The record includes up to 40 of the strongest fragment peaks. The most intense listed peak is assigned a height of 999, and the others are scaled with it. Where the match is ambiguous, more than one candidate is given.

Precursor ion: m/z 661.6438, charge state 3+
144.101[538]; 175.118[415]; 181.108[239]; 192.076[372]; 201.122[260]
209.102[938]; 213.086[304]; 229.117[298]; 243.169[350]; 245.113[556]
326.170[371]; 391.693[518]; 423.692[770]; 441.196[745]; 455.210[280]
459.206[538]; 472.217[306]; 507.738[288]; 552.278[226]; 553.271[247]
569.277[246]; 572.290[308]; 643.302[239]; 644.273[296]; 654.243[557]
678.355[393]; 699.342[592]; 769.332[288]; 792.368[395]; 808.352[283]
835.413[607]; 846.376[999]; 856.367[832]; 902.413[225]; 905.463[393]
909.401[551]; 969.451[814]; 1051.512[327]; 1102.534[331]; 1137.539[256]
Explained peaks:
y7 769.332
y8 +S 856.367
y9 +L 969.451
y11 +PA 1137.539
y11^2 569.277
b5 552.278
b6 +F 699.342
b7 +M[+15.9949] 846.376
b7^2 423.692
b8^2 +P 472.217
b9^2 +A 507.738
y4-17^2 209.102
y8-64 792.368
Possible peptides: {"ATHEIFM[+15.9949]PALSSTM[+15.9949]TEGK": 0.85}
Modifications: oxidation on M7 and oxidation on M14; Elemental formula: C84H135N21O30S2; Calculated mass: 1981.9125 Da; Error: -1.5 ppm; Intensity explained: 40%; Residues whose order the peaks leave open: A1-I5, S12-K18

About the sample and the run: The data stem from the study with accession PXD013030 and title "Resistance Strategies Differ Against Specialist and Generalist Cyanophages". Sample details: organism: Synechococcus; treatment: cyanophage infection. The proteins were cleaved with trypsin. Recorded with HCD fragmentation (instrument: Q Exactive).